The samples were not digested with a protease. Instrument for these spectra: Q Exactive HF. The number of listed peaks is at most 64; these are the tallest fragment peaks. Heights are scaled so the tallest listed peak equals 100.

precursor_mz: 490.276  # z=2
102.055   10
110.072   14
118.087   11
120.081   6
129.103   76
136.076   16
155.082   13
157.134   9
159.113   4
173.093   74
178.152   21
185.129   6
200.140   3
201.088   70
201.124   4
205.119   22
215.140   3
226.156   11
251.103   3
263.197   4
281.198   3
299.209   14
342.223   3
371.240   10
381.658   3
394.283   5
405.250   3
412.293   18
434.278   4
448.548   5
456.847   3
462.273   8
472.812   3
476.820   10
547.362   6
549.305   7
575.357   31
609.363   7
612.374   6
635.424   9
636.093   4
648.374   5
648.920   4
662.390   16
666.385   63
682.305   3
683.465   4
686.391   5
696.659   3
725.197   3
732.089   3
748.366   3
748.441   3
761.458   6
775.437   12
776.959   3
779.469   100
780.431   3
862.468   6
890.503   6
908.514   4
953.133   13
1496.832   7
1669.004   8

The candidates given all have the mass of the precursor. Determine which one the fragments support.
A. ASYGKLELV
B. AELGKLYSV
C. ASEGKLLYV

Answer: B
Counting the matched b and y ions gives 3 for A, 10 for B and 4 for C.

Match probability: 99%
Assigned peaks: 102.055 (imm E), 118.087 (y1), 136.076 (imm Y), 173.093 (a2), 201.088 (b2), 205.119 (y2), 251.103 (internal YS), 299.209 (internal LGK), 405.250 (internal KLY), 412.293 (internal LGKL), 462.273 (internal GKLY), 609.363 (y5), 612.374 (b6), 648.374 (y6-18), 666.385 (y6), 761.458 (y7-18), 775.437 (b7), 779.469 (y7), 862.468 (b8), 890.503 (y8-18), 908.514 (y8)